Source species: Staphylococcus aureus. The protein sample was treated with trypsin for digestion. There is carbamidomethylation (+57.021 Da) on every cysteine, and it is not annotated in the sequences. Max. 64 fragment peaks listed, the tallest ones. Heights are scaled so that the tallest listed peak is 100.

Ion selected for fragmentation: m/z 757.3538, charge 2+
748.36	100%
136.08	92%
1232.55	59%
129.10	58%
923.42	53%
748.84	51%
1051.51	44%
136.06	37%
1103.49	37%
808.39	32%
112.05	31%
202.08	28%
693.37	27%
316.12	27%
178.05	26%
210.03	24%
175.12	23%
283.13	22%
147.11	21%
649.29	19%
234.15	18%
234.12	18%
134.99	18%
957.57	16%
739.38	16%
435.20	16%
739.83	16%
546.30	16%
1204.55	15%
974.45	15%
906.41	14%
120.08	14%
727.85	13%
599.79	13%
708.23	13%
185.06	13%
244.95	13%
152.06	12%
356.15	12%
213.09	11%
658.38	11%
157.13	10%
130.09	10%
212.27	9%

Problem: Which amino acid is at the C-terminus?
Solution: Arginine, symbol R.

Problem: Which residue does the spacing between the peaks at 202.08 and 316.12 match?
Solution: The gap is 114.04, which matches asparagine (N), residue mass 114.04.

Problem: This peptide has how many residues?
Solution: Its length is 12 residues.

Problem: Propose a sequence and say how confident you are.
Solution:
  SNNFKDDFEKNR - near certain, 99%

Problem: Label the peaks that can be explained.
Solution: y1 (175.12), y4 (546.30), y5 (693.37), y6 (808.39), y7 (923.42), y8 (1051.51), y9++ (599.79), b2 (202.08), b3 (316.12), b2-NH3 (185.06), parent-NH3++ (748.84), F immonium (120.08)